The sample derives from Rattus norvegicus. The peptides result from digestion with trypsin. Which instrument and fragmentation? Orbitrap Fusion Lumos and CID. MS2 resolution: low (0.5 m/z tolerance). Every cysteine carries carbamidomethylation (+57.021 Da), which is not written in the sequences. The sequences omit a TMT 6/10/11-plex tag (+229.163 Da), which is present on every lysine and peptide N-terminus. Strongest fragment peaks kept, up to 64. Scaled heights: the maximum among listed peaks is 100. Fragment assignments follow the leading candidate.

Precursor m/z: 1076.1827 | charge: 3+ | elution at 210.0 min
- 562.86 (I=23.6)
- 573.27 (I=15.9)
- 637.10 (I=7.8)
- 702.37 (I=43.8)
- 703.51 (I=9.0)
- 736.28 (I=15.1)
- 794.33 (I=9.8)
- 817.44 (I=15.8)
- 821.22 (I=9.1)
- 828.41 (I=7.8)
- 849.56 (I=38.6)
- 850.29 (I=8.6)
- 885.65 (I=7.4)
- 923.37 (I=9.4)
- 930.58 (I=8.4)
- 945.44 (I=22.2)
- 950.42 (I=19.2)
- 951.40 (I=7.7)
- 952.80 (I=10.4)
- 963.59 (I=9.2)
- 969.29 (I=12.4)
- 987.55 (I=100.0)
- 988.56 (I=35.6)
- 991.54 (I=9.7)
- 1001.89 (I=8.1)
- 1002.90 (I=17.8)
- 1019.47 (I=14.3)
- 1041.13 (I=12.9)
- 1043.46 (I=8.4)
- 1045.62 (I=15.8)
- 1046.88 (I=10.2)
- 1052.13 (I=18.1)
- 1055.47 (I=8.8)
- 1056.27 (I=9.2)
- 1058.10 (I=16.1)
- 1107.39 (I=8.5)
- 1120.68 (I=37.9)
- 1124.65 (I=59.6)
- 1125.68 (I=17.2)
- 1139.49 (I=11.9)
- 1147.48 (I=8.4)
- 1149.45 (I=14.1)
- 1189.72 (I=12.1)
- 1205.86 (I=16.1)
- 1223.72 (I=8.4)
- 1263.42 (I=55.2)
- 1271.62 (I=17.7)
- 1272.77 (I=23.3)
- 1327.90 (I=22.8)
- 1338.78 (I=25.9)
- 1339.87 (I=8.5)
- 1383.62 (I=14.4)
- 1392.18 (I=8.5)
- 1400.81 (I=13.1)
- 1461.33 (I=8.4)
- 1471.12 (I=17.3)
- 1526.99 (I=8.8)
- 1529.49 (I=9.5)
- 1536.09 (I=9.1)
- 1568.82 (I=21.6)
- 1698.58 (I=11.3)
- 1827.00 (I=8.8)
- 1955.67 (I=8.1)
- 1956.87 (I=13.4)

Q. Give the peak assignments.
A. 573.27 is y5, 702.37 is y6 +E, 817.44 is y7 +D, 930.58 is y8 +L, 987.55 is y9 +G, 1124.65 is y10 +H, 562.86 is y10++, 1271.62 is y11 +F, 1400.81 is y12 +E, 945.44 is y16++, 1002.90 is y17++ +D, 1139.49 is y20++ +SGE, 1189.72 is y21++ +T, 1392.18 is y24++ +YEL, 736.28 is b4, 950.42 is b6 +LT, 1223.72 is b9 +SGE, 1338.78 is b10 +D, 1568.82 is b12 +TE, 1827.00 is b14 +EE, 1052.13 is b16++ +EF, 1120.68 is b17++ +H, 1149.45 is b18++ +G, 1205.86 is b19++ +L, 1263.42 is b20++ +D, 1327.90 is b21++ +E, 1526.99 is b25++, 885.65 is y15-H2O++, 1058.10 is y18-H2O++, 1019.47 is b7-H2O, 1461.33 is b24-H2O++, 849.56 is b5 or b13++, 703.51 is y6 13C, 951.40 is b6 13C, 988.56 is y9 13C, 1125.68 is y10 13C, 1339.87 is b10 13C

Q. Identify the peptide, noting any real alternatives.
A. TLYELTSGEDTEEEEFHGLDEATLLR
Posterior probability: 0.99
Other candidates: nothing close

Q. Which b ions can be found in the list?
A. b4, b6, b9, b10, b12, b14, b16, b17, b18, b19, b20, b21 and b25.

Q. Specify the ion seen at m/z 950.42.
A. m/z 950.42 is b6: the first 6 residues (TLYELT), charge 1+.